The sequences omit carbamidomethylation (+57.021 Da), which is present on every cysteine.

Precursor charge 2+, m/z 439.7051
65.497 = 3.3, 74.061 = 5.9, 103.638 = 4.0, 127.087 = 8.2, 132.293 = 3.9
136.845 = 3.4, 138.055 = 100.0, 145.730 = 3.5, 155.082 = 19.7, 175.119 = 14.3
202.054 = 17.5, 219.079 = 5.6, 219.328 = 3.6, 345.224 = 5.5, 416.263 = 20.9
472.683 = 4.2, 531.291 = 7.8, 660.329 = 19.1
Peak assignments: 155.082 [b2-CH4SO], 175.119 [y1], 219.079 [b2], 345.224 [y3], 416.263 [y4], 531.291 [y5], 660.329 [y6]
Candidate sequences:
  AM[Oxidation]EDAAVR - confident
Modifications: oxidation on M2
Formula: C34H59N11O14S
Calculated monoisotopic mass: 877.3964 Da
Precursor error: -0.8 ppm
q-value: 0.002
Source protein: Biotin carboxylase (SMACR_09567, A0A8S8ZG96)
Protein positions: 336-343
Species: Sordaria macrospora
Precursor neutral mass: 877.396 Da
Order not shown by the fragments: A1-M2, A6-V7

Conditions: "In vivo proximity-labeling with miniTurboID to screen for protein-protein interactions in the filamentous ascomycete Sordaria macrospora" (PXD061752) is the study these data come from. Source species: Sordaria macrospora. Proteins were proteolysed with trypsin. Data acquired on Q Exactive HF. The software merged each recognised isotope cluster into one peak at charge 1.